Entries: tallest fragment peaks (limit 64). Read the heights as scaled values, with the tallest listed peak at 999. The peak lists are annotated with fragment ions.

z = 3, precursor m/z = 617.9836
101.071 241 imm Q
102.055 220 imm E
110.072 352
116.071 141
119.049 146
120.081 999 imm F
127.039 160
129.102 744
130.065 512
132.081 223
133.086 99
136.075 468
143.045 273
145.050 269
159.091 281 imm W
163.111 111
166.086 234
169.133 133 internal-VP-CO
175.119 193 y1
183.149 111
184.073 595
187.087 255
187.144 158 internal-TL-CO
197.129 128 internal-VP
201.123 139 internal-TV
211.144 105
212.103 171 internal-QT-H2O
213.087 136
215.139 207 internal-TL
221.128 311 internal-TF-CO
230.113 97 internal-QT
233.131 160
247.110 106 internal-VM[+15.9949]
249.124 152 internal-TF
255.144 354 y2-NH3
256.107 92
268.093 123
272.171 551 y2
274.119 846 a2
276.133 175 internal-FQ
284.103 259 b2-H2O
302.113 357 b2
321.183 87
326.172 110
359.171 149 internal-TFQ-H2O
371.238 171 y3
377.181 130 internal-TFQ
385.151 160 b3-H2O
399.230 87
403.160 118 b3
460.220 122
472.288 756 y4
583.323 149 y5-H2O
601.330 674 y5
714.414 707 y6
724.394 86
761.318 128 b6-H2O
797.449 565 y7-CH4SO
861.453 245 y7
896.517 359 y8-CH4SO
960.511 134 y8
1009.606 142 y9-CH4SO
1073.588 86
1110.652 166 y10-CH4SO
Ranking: {"DWTFQTLVM[+15.9949]LETVPR": "very high"}
Modifications: oxidation on M9
Molecular formula: C84H130N20O25S
Intensity explained: 65%
Measured neutral mass: 1850.929 Da
Order taken from the database: D1-W2, F4-L7

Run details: This sample is of Homo sapiens origin. Fragment ions were generated by HCD.